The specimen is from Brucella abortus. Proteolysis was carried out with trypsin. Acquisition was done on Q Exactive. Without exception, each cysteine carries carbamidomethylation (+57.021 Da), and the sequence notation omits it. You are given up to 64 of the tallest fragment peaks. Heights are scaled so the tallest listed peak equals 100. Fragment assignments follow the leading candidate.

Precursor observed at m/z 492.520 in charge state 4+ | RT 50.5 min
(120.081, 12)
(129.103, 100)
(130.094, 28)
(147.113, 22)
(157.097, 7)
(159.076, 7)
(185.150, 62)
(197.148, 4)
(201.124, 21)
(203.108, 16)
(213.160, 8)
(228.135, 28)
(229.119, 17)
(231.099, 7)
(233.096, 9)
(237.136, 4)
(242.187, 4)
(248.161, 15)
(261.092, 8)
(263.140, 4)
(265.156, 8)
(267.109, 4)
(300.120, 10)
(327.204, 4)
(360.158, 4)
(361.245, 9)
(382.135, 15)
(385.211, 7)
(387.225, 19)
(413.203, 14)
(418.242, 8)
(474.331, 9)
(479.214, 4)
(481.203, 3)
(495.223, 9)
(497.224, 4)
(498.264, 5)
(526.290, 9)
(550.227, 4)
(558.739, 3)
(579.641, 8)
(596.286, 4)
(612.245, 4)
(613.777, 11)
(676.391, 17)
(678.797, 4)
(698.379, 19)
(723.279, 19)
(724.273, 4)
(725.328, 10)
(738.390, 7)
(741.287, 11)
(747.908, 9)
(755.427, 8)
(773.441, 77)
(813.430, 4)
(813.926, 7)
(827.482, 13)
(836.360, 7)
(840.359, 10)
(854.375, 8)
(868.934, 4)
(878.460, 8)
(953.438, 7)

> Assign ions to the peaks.
147.113: y(1) +K | 248.161: y(2) +T | 361.245: y(3) +L | 474.331: y(4) +I | 676.391: y(6) +SD | 773.441: y(7) +P | 387.225: y(7)^2+ | 698.379: y(12)^2+ | 747.908: y(13)^2+ +V | 813.430: y(14)^2+ +M | 213.160: b(2) +IV | 953.438: b(8) | 129.103: y(1)-H2O | 755.427: y(7)-H2O | 300.120: int. PSD | 360.158: int. VEM | 382.135: int. HED | 413.203: int. PSDI | 481.203: int. VHED | 495.223: int. HEDL | 526.290: int. PSDIL | 813.926: y(14)^2+ iso1

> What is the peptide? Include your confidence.
IVEMVHEDLKPSDILTK
Match probability: 99%
Other candidates: none

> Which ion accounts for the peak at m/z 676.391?
Identity of m/z 676.391: y(6) - the last 6 residues (SDILTK), charge 1+.

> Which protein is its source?
Dehydratase, IlvD/Edd family (BruAb2_0293, Q579F7), residues 248 to 264.